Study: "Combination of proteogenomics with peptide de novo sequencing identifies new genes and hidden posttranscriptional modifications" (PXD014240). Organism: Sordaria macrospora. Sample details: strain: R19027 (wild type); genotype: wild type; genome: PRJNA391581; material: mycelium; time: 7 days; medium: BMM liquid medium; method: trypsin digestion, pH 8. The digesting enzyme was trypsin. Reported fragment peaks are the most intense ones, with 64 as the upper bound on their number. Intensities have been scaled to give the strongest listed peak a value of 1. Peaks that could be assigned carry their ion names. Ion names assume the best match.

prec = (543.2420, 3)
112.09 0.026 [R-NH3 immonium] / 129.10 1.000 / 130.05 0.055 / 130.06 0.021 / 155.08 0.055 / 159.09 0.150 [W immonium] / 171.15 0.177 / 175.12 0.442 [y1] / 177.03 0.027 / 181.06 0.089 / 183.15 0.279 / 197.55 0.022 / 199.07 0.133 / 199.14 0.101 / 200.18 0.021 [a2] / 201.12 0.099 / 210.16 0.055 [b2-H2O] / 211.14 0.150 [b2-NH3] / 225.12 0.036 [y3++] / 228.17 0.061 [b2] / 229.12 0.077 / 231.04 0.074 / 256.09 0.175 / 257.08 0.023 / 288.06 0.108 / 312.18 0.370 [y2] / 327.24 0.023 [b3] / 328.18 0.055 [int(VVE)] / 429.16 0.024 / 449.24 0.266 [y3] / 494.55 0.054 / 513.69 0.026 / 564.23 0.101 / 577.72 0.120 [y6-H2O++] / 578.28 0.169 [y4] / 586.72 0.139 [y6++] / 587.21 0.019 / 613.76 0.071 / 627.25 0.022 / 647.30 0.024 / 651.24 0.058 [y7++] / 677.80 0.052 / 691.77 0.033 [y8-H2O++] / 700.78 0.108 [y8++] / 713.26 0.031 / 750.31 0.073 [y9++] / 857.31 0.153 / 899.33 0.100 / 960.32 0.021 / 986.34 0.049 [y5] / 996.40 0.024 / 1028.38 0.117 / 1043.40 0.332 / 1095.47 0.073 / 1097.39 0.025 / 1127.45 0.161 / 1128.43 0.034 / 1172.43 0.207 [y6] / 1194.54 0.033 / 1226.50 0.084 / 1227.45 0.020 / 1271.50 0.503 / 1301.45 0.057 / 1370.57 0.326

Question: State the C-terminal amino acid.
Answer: R, that is, arginine.

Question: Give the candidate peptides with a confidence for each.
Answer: {"KVVEWC(+305.07)EHHR": "90%"}